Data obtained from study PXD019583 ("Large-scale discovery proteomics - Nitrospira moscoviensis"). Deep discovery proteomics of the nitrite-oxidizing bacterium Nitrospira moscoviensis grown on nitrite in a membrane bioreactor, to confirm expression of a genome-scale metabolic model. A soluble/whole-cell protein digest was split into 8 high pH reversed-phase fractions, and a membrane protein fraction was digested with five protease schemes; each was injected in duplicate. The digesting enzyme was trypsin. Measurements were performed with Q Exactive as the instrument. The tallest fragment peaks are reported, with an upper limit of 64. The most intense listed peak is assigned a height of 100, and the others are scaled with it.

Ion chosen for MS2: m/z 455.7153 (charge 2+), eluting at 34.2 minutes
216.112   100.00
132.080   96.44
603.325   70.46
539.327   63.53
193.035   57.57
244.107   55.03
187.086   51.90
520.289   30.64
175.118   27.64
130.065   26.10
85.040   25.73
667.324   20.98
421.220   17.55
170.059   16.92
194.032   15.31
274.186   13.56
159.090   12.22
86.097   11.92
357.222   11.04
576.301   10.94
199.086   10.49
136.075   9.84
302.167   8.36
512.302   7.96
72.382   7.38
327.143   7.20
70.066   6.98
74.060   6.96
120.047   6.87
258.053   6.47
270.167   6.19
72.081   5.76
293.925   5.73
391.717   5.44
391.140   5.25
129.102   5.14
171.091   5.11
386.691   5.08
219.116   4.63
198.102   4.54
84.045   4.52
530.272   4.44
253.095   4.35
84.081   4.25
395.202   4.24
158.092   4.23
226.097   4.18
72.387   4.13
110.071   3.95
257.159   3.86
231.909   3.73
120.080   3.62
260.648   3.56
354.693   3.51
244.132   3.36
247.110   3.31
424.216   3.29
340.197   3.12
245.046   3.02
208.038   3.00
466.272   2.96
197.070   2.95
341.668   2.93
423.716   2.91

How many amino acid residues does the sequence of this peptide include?
7 residues long.

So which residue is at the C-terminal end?
Arginine, R.

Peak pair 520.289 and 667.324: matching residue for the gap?
Between the peaks lies a gap of 147.035, matching methionine (M) with oxidation, for which the residue mass is 147.035.

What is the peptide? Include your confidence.
GWM[Oxidation]VM[Oxidation]VR
ID confidence: 0.99

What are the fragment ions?
y1 175.118, y2 274.186, y3 421.220, y4 520.289, y4++ 260.648, y5 667.324, b2 244.107, b3 391.140, y1-NH3 158.092, y2-NH3 257.159, y3-CH4SO 357.222, y5-CH4SO 603.325, b2-H2O 226.097, b3-CH4SO 327.143, a2 216.112, prec-CH4SO++ 423.716, immonium V 72.081, immonium W 159.090

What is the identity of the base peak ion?
The ion a2 accounts for m/z 216.112: the first 2 residues (GW), charge 1+, minus CO.